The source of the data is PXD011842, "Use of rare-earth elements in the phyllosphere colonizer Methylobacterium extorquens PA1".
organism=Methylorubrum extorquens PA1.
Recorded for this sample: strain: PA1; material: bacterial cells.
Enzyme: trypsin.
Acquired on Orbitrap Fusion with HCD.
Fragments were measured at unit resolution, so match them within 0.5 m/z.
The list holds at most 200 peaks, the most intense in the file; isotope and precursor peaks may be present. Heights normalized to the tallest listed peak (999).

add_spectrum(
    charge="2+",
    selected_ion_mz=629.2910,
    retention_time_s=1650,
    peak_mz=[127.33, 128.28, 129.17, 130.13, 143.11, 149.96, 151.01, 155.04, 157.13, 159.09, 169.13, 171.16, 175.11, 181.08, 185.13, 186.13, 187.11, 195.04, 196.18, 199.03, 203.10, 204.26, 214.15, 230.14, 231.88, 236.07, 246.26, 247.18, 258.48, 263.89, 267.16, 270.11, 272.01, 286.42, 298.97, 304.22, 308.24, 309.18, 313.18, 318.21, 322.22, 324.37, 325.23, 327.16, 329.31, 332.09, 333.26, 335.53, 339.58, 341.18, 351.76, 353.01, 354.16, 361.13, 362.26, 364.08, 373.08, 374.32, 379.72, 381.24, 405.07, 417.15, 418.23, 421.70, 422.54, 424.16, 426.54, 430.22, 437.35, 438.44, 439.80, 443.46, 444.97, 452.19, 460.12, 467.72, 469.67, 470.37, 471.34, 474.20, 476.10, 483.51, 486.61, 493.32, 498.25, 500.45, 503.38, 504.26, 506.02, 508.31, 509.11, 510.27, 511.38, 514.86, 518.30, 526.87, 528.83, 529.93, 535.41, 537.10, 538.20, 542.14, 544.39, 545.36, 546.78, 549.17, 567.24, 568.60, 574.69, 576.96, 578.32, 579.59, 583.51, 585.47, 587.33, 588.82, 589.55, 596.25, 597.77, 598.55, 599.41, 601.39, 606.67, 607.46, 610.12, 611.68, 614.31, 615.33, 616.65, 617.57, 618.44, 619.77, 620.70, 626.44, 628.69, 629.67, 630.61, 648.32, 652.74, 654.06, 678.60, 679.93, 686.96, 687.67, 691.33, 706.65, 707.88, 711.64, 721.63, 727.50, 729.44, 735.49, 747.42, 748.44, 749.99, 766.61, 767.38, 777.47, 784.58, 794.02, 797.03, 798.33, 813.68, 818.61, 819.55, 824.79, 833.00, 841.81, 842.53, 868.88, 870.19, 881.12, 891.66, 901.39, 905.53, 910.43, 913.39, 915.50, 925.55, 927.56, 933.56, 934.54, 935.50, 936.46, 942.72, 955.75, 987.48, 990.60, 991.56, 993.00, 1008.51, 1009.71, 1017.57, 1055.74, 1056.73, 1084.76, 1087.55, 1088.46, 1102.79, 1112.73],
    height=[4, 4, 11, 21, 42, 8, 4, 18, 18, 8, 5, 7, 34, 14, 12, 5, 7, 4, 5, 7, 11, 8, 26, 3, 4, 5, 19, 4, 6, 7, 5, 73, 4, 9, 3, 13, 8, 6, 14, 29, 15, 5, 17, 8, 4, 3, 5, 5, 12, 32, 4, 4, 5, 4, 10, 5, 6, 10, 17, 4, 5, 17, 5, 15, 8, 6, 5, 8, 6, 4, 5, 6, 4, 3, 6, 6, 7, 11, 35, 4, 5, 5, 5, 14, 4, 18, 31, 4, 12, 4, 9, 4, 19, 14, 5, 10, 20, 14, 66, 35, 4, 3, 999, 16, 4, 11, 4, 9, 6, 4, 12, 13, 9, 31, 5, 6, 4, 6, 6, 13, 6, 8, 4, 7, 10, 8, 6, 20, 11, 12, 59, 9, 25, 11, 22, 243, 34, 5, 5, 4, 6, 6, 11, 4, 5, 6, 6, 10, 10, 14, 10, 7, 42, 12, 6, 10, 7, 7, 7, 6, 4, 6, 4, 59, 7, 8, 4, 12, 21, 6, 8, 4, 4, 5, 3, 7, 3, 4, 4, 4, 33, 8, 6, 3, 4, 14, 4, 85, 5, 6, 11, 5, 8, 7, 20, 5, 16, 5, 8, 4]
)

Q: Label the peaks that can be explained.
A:
ion	m/z
y1 +R	175.11
y4 +EQA	503.38
y5 +D	618.44
y6 +E	747.42
y7 +A	818.61
y8 +D	933.56
y9 +G	990.60
y10^2 +P	544.39
y10-H2O^2	535.41
y4 iso1	504.26
y6 iso1	748.44
y7 iso1	819.55
y8 iso1	934.54
y9 iso1	991.56

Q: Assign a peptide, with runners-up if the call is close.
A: GLPGDAEDEQAR
Estimated confidence: firm, 99%
Close rivals: none

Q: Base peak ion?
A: The peak at m/z 544.39 is y10^2: the last 10 residues (PGDAEDEQAR), charge 2+.

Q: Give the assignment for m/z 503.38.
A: What appears at m/z 503.38 is y4, namely the last 4 residues (EQAR), charge 1+.